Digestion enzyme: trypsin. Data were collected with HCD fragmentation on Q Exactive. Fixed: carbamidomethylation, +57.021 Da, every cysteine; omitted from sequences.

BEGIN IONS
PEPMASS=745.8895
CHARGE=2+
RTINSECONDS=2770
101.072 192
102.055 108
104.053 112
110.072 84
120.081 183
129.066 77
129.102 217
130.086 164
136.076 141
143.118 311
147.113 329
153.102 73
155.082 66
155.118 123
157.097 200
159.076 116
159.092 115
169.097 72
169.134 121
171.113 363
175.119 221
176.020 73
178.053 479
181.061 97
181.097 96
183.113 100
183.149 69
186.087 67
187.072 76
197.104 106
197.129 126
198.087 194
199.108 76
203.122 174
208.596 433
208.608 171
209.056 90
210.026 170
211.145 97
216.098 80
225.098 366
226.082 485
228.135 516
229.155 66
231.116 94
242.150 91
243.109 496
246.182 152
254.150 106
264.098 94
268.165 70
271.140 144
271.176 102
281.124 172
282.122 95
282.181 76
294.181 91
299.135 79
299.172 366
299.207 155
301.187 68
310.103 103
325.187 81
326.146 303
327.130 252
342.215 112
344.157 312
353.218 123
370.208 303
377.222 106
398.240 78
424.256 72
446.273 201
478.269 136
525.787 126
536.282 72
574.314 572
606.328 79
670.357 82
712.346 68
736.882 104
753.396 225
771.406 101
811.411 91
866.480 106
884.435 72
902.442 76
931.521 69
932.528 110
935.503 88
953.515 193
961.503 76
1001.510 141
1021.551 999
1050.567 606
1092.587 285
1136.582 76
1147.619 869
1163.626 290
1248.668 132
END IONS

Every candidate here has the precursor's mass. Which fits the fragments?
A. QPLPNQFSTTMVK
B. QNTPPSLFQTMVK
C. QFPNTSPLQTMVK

B, that is, QNTPPSLFQTMVK. Per candidate, the matched b and y ions number 4 for A, 15 for B and 5 for C.

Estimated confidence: 99%
Marked peaks: 101.072 [a1]; 104.053 [immonium M]; 120.081 [immonium F]; 129.102 [y1-H2O]; 130.086 [y1-NH3]; 147.113 [y1]; 225.098 [b2-H2O]; 226.082 [b2-NH3]; 229.155 [y2-NH3]; 243.109 [b2]; 246.182 [y2]; 326.146 [b3-H2O]; 327.130 [b3-NH3]; 344.157 [b3]; 377.222 [y3]; 478.269 [y4]; 525.787 [y9^2]; 574.314 [y10^2]; 606.328 [y5]; 670.357 [internal PPSLFQ]; 736.882 [precursor-H2O^2]; 753.396 [y6]; 866.480 [y7]; 935.503 [y8-H2O]; 953.515 [y8]; 1050.567 [y9]; 1147.619 [y10]; 1248.668 [y11]